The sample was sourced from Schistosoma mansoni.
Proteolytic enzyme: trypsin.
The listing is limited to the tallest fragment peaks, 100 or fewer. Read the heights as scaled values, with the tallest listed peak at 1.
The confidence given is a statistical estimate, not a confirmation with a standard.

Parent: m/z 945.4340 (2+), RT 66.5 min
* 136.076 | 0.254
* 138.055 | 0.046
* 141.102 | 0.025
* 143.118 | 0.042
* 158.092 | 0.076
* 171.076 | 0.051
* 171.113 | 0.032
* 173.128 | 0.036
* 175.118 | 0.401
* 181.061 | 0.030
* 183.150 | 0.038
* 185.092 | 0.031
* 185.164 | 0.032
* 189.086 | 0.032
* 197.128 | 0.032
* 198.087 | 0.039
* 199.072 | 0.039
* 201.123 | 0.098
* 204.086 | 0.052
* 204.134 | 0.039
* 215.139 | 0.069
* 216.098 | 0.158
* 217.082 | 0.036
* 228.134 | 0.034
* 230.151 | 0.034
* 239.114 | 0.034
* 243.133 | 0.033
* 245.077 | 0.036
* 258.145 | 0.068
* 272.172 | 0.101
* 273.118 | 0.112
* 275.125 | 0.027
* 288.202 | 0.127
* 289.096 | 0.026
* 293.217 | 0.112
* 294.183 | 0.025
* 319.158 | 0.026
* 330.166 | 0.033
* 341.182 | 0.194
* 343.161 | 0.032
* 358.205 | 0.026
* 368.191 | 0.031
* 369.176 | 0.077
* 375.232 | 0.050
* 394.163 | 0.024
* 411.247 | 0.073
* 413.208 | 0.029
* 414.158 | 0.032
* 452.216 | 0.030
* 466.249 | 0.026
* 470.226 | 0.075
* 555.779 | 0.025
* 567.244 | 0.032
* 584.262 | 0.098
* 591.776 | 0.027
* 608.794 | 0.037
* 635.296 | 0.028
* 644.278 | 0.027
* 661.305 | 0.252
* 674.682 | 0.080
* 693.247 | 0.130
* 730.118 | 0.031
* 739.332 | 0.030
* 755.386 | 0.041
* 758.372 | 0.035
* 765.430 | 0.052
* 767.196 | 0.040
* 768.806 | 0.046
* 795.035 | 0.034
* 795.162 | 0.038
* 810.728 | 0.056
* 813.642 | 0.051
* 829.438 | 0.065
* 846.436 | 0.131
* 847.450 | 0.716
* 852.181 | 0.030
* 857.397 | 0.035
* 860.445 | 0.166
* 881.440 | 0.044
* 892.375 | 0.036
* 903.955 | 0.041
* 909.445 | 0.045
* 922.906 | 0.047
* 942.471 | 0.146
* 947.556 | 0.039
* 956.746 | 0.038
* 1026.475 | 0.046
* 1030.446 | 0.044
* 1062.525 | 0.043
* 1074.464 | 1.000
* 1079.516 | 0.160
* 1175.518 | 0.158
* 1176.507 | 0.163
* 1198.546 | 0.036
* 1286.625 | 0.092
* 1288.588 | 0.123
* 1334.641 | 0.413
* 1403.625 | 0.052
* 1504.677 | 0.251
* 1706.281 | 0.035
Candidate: QSGITDLTPSNDC[Carbamidomethyl]QTPR (firm)
Precursor mass error: -2.7 ppm | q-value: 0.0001 | Measured neutral mass: 1888.853 Da | Stretches of unproven order: Q1-S2, P9-D12, C13-T15
Assigned peaks: [(158.09, "y1-NH3"), (175.12, "y1"), (198.09, "b2-H2O"), (199.07, "b2-NH3"), (216.10, "b2"), (258.15, "internal SGI"), (272.17, "y2"), (273.12, "b3"), (330.17, "internal ITD"), (368.19, "b4-H2O"), (369.18, "b4-NH3"), (414.16, "internal PSND"), (470.23, "b5-NH3"), (584.26, "b6-H2O"), (644.28, "y5-NH3"), (661.31, "y5"), (1074.46, "y9"), (1175.52, "y10"), (1288.59, "y11"), (1403.63, "y12"), (1504.68, "y13")]